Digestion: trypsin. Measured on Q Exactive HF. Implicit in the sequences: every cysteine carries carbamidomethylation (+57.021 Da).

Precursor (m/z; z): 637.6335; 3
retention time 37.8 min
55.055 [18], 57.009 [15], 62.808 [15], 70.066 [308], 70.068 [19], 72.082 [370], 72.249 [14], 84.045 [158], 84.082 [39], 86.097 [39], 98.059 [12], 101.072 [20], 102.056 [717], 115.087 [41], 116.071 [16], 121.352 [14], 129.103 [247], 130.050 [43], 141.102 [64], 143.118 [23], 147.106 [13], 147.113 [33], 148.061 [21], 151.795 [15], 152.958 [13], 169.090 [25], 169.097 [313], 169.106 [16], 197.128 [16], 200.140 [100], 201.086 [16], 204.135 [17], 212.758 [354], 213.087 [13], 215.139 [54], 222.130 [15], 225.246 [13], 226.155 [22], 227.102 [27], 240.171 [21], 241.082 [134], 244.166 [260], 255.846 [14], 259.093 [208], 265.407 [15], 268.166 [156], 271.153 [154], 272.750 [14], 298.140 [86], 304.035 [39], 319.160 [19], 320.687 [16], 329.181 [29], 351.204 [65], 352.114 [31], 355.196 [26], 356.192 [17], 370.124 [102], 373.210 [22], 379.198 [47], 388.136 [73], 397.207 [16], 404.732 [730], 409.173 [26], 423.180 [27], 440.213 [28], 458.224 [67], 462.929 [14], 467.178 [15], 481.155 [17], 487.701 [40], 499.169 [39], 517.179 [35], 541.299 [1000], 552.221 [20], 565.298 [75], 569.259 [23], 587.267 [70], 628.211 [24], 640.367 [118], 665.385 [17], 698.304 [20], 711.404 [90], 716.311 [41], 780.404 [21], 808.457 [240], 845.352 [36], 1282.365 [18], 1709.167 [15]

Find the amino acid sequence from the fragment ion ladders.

The neutral mass calculated from the precursor m/z 637.6335 and charge 3+ is 1909.879 Da.

y ladder as read from the C-terminus, with water plus a proton (19.018) as the base:
y1 147.113: +128.095 = K
y2 244.166: +97.053 = P
y3 373.210: +129.044 = E
y5 541.299: +168.089 = a gap that may be A + P (this step gives no order)
y6 640.367: +99.068 = V
y7 711.404: +71.037 = A
y8 808.457: +97.053 = P
Whole peptide (MH+) minus the last y ion: 1102.43 = a gap (residues unknown)

b series, N-terminal residue first, counted from a proton (1.007):
b2 200.140: +199.133 = a gap that may be A + K (this step gives no order)
b3 329.181: +129.041 = E
b4 458.224: +129.043 = E
b5 587.267: +129.043 = E
b6 716.311: +129.044 = E
b7 845.352: +129.041 = E

b 845.352 plus y 808.457 differs from the neutral mass plus two protons by 258.08 = perhaps E + E

So far the sequence reads <gap 199.133>EEEEE<gap 258.08>PAV<gap 168.089>EPK, with masses in place of the unread parts.

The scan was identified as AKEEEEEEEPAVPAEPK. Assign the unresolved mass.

AK accounts for the 199.133 gap (calc. 199.132).
EE accounts for the 258.08 gap (calc. 258.085).
PA accounts for the 168.089 gap (calc. 168.090).
The peptide's calculated mass is 1909.879 Da.

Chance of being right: 99%
Marked peaks: 147.11: y1+, 244.17: y2+, 373.21: y3+, 541.30: y5+, 271.15: y5++, 640.37: y6+, 320.69: y6++, 711.40: y7+, 808.46: y8+, 404.73: y8++, 200.14: b2+, 329.18: b3+, 458.22: b4+, 587.27: b5+, 716.31: b6+, 845.35: b7+, 423.18: b7++, 487.70: b8++, 552.22: b9++, 129.10: y1-H2O+, 226.16: y2-H2O+, 355.20: y3-H2O+, 440.21: b4-H2O+, 569.26: b5-H2O+, 698.30: b6-H2O+, 141.10: int(PA-CO), 169.10: int(PA), 197.13: int(VP), 201.09: int(AE), 227.10: int(EP), 241.08: int(EE-H2O), 259.09: int(EE), 268.17: int(PAV), 298.14: int(EPA), 370.12: int(EEE-H2O), 388.14: int(EEE), 397.21: int(EPAV), 517.18: int(EEEE), 565.30: int(PAVPAE), 70.07: Imm-P, 72.08: Imm-V, 84.05: Imm-E-H2O, 84.08: Imm-K-NH3, 102.06: Imm-E